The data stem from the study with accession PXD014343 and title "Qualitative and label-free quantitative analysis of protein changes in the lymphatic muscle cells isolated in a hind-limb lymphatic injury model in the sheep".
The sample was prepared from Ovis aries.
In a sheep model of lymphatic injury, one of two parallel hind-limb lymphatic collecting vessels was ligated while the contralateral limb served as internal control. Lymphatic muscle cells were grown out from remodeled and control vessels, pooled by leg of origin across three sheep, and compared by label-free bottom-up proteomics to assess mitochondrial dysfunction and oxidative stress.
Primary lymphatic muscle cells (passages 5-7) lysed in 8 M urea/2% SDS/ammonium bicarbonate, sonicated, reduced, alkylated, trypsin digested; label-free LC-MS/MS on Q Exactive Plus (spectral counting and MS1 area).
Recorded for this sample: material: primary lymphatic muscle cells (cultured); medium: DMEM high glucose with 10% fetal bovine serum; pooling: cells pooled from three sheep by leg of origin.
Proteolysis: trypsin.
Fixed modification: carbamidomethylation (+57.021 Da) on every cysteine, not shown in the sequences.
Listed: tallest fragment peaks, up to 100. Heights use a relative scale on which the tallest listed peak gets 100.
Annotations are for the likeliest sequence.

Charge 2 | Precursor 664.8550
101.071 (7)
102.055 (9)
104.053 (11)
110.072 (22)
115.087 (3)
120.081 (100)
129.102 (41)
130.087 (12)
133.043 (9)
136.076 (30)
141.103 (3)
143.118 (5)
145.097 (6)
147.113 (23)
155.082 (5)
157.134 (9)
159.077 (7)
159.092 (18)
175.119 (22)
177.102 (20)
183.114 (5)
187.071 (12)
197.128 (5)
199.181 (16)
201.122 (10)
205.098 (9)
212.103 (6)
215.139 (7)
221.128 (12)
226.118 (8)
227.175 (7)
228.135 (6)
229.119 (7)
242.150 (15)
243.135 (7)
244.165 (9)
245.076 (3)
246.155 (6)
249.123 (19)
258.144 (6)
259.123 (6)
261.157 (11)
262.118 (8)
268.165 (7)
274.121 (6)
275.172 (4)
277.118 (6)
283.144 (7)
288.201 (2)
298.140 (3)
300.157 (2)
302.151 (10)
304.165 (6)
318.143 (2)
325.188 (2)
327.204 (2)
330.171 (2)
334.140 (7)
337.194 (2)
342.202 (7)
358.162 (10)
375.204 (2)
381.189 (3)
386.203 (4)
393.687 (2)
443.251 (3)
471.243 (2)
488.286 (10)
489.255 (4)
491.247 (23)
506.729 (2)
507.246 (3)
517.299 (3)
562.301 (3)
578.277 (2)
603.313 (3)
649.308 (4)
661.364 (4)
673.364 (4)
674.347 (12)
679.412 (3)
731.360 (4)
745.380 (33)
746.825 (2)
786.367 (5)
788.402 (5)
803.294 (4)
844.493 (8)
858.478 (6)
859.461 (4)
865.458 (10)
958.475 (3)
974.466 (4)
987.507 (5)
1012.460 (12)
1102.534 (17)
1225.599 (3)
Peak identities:
175.12	y1
246.16	y2
375.20	y3
488.29	y4
603.31	y5
674.35	y6
745.38	y7
858.48	y8
987.51	y9
1102.53	y10
227.18	b2
342.20	b3
471.24	b4
199.18	a2
443.25	a4
102.06	immonium E
Best match: ILDEIAADIEAR [secure]
Modified residues: none
Calculated monoisotopic mass: 1327.6983 Da
Mass error: -2.2 ppm
Matched intensity: 19%
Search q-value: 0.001
Neutral mass: 1327.695 Da
Cleavage: one end was not made by the enzyme
Order not fixed by the main ion series: none